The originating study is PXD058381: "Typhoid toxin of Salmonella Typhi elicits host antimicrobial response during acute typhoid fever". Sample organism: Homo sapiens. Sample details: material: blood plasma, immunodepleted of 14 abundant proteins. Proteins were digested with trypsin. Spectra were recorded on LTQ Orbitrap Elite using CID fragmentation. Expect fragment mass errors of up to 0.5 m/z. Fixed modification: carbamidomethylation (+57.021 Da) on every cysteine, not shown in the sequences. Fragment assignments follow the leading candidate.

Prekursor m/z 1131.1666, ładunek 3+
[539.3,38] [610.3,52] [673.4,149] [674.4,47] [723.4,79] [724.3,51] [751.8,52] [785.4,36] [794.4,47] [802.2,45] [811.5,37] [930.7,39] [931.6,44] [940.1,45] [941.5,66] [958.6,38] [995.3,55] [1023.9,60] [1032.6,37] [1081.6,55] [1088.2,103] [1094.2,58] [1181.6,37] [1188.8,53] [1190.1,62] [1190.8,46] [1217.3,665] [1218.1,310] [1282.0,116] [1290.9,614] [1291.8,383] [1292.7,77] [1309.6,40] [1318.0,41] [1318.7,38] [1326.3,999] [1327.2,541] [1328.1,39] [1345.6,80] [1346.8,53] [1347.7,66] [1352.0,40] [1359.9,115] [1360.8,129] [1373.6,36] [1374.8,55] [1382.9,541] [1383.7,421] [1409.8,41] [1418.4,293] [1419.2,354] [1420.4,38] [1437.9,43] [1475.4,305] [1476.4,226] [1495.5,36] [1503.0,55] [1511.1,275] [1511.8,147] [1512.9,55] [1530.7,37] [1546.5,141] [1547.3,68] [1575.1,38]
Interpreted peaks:
y(6)+ 673.4
y(13)+ 1345.6
y(19)++ 1088.2
y(22)++ +GNS 1217.3
y(23)++ +F 1290.9
y(24)++ +A 1326.3
y(25)++ +L 1382.9
y(26)++ +A 1418.4
y(27)++ +N 1475.4
y(28)++ +A 1511.1
y(29)++ +A 1546.5
b(10)+ 811.5
b(11)+ +F 958.6
b(16)+ 1530.7
b(27)++ 1359.9
y(7)-NH3+ 785.4
b(8)-NH3+ 610.3
b(9)-NH3+ 723.4
b(10)-NH3+ 794.4
b(11)-NH3+ 941.5
y(23)-NH3++ or y(23)-H2O++ 1282.0
y(6)+ isotope 674.4
y(13)+ isotope 1346.8
Best match: GGGQAANALAFGNSWQEETRPGCGATEPGDCPK as its M+1 isotope 45%; else GGGQAANALAFGNSWQ(deam)EETRPGCGATEPGDCPK 30%; else another sequence or form 25%
Measured neutral mass: 3390.478 Da (M+1 peak)